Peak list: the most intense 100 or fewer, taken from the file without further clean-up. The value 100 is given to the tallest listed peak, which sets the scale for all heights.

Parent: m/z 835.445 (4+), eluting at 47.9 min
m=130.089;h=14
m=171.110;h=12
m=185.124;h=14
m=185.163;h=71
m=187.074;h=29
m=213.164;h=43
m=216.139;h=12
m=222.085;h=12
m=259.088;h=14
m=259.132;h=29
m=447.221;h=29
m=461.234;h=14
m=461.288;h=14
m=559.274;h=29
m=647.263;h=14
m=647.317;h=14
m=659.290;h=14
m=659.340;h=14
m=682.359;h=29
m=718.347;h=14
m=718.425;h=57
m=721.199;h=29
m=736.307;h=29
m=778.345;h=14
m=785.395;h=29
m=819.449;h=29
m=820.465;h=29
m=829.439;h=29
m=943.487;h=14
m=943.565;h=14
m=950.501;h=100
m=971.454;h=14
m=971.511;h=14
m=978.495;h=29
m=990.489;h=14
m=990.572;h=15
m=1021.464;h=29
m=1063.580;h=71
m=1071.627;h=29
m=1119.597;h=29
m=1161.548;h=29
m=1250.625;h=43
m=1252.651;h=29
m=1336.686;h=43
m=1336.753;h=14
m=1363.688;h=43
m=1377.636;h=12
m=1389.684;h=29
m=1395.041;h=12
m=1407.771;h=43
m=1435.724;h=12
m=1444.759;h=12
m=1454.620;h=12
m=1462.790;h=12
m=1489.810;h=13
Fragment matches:
* 718.425 = y6+
* 819.449 = y7+ +T
* 950.501 = y8+ +M
* 1063.580 = y9+ +L
* 1336.686 = y12+ +SDA
* 213.164 = b2+ +IV
* 447.221 = b8++
* 1119.597 = b10+ +LI
* 1389.684 = y13-H2O+
* 1444.759 = b15-H2O+
* 185.163 = a2+
* 461.288 = int(HPLI)
Plausible peptides:
* IVTDETHPLIASGAGIAATIASDALMTPFDVLK, 0.90
PTMs: none | Share of listed intensity explained: 37% | Measured neutral mass: 3337.751 Da

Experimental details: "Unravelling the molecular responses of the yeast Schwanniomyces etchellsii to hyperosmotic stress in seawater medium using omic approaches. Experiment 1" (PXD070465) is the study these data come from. Sample conditions: organism: Schwanniomyces etchellsii; strain: CECT 11406; material: yeast cells. enzyme=trypsin. Tandem mass spectra were obtained on TripleTOF 6600+.